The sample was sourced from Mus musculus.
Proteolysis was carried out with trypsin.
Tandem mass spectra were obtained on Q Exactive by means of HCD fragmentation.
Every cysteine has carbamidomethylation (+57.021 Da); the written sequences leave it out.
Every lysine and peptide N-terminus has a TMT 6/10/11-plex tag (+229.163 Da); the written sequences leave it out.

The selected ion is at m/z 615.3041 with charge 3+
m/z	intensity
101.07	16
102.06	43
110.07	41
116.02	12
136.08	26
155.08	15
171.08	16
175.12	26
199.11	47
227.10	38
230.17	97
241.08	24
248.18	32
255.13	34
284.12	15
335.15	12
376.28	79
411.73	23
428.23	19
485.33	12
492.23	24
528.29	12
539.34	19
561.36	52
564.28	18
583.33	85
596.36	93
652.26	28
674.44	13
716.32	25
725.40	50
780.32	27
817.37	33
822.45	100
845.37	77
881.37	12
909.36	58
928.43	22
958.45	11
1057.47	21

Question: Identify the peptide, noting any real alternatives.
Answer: M[Oxidation]DCQEIPEGYK, probability 99%

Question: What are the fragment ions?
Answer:
101.07  Q immonium
102.06  E immonium
136.08  Y immonium
230.17  whole tag
284.12  internal PEG
376.28  y1
411.73  y5^2+
428.23  b2-CH4SO
492.23  b2
539.34  y2
596.36  y3
652.26  b3
716.32  b4-CH4SO
725.40  y4
780.32  b4
822.45  y5
845.37  b5-CH4SO
881.37  a5
909.36  b5
958.45  b6-CH4SO

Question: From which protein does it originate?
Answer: Filamin-B (Flnb, Q80X90), residues 2429 to 2439.